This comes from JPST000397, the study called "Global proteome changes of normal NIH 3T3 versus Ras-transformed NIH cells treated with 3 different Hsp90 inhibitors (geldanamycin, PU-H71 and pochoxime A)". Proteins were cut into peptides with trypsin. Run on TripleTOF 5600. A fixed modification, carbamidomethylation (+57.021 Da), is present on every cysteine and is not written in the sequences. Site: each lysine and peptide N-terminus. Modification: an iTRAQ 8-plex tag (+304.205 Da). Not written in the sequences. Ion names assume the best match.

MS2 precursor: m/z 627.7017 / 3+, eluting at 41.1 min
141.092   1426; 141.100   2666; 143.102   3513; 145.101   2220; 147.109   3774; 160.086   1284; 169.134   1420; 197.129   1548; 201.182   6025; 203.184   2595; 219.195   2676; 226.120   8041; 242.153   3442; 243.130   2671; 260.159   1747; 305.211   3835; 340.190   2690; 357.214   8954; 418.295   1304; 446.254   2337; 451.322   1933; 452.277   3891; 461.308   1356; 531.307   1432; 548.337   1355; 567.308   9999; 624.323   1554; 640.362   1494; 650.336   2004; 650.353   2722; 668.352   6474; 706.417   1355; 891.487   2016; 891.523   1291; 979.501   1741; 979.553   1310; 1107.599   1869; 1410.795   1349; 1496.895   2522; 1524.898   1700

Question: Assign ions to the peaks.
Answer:
260.16 → y2+ +QL
357.21 → y3+ +P
452.28 → b1+ +F
567.31 → b2+ +D
668.35 → b3+ +T
979.50 → b6+ +PVD
706.42 → b7++ +K
1524.90 → b8+ +L
243.13 → y2-NH3+
340.19 → y3-NH3+
650.35 → b3-H2O+
640.36 → a3+
1496.90 → a8+
169.13 → int(PV-CO)
197.13 → int(PV)
226.12 → int(PQ)
548.34 → int(DK)
305.21 → intact tag

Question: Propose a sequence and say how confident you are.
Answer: FDTPVDKLPQL
Chance of being right: 0.99

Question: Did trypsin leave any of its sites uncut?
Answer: Missed cleavage count: 1; located after K7.

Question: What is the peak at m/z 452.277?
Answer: The m/z 452.277 peak is b1+, meaning the first residue (F), charge 1+.

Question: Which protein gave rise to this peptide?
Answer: Transcription initiation factor IIB (Gtf2b, P62915), residues 306 to 316.

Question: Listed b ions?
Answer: b1, b2, b3, b6, b7 and b8.